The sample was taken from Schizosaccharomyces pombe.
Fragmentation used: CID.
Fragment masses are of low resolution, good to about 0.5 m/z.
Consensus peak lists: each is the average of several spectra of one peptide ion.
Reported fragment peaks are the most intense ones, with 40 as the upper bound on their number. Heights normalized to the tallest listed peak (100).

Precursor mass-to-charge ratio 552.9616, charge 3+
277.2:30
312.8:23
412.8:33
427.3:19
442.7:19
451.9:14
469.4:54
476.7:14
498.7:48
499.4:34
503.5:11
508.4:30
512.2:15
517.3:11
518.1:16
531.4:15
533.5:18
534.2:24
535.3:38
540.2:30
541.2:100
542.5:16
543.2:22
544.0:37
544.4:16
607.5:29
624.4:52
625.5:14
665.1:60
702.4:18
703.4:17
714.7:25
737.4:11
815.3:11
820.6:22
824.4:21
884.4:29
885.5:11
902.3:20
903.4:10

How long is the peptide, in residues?
15 residues in total.

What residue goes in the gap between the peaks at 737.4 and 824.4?
The gap is 87.0, which matches serine (S), residue mass 87.0.

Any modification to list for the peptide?
Negative.

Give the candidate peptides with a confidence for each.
{"QTVDLYLSIAPGHSR": "99%"}

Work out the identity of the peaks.
y12(2+): 665.1
y9(2+): 469.4
y6: 624.4
b10-H2O(2+): 544.0
y8(2+): 412.8
y5(2+): 277.2
b9-H2O(2+): 508.4
y11(2+): 607.5
y13(2+): 714.7
y6(2+): 312.8
y8: 824.4
b6-H2O: 702.4
b8-H2O(2+): 451.9
y13(3+): 476.7
y6 iso1: 625.5
y7: 737.4
b9(2+): 517.3

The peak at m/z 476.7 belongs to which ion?
At m/z 476.7: y13(3+), corresponding to the last 13 residues (VDLYLSIAPGHSR), charge 3+.

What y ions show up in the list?
y5, y6, y7, y8, y9, y11, y12 and y13.

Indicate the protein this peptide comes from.
DNA-directed RNA polymerase I subunit rpa43 (rpa43, O43036), residues 9 to 23.

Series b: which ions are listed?
b9.